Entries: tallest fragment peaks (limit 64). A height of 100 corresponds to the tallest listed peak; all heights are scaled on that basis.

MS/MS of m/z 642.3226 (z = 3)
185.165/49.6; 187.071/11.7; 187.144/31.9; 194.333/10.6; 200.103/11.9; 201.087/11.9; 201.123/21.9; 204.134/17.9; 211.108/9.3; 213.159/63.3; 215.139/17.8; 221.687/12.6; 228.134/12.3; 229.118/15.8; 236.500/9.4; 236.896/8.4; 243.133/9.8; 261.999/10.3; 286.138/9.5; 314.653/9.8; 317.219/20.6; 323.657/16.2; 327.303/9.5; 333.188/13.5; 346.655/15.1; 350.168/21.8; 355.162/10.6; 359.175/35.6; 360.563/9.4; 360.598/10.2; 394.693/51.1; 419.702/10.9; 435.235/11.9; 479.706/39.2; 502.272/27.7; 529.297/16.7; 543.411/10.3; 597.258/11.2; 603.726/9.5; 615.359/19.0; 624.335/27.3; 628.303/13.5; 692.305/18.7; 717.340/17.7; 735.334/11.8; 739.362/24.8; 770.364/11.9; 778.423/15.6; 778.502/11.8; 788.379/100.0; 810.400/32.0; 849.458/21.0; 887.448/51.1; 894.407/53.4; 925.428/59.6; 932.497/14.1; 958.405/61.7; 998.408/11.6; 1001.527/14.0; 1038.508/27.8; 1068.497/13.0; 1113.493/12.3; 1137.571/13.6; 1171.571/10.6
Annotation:
mz,ion
788.379,b_8
213.159,int(VI)
925.428,y_9
394.693,b_8++
887.448,b_9
185.165,int(VI-CO)
359.175,b_7++
810.400,y_8
1038.508,y_10
624.335,y_6
739.362,y_7
201.123,int(ID-CO)
350.168,b_7-H2O++
317.219,y_3
204.134,y_2
717.340,b_7
323.657,b_6++
229.118,int(ID)
1137.571,y_11
770.364,b_8-H2O
187.071,int(DA)
314.653,b_6-H2O++
Leading candidate: GVHHNTAAVIDADGSYLGK
How sure: very high
Error: +1.1 ppm
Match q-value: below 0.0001
From protein: Carbon-nitrogen hydrolase family protein (CT1510, Q8KCB4)
Taxon: Chlorobaculum tepidum
Measured neutral mass: 1923.946 Da

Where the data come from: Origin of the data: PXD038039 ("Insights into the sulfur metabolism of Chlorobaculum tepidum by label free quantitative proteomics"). The sample material stems from Chlorobaculum tepidum TLS. The digest was prepared with trypsin. Fragmentation technique: HCD.